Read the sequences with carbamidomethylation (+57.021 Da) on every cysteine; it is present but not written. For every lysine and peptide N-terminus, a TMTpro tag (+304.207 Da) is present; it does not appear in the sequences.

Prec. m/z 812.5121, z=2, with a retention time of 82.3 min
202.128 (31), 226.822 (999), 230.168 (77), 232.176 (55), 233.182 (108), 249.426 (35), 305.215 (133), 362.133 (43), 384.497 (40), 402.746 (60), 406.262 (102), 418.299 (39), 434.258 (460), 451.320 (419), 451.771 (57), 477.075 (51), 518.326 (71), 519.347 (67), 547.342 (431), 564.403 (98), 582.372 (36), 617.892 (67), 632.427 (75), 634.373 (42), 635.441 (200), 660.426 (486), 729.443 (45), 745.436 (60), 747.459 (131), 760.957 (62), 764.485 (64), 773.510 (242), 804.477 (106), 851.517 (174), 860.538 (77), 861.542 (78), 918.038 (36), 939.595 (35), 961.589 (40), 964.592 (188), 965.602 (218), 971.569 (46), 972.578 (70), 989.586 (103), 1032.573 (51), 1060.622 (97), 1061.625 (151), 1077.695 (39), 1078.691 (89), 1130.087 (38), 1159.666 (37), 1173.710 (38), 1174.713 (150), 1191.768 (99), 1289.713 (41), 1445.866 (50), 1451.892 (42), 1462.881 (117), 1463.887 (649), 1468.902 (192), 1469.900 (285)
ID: ELILSEALK
Estimated probability: 99%
Runners-up: none close
Modified residues: only the fixed ones
Elemental formula: C62[13C]14H132N12[15N]4O21
Monoisotopic mass: 1623.0104 Da
Share of listed intensity explained: 49%
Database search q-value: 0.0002
Neutral mass: 1623.010 Da
Order not fixed by the main ion series: none
Assigned peaks:
305.215: whole tag
406.262: a1
434.258: b1
451.320: y1
519.347: a2
547.342: b2
564.403: y2
632.427: a3
635.441: y3
660.426: b3
747.459: y4-17
764.485: y4
773.510: b4
851.517: y5
860.538: b5
861.542: b5+i
961.589: a6
964.592: y6
965.602: y6+i
971.569: b6-18
989.586: b6
1060.622: b7
1077.695: y7
1173.710: b8

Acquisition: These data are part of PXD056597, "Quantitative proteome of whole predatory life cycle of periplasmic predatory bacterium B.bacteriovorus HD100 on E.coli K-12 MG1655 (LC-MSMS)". Source organism: Bdellovibrio bacteriovorus HD100. Recorded for this sample: strain: HD100 and K-12 MG1655; material: cell pellet; genotype: wild type; medium: Ca/HEPES buffer. Digested with trypsin. MS used: Orbitrap Fusion Lumos.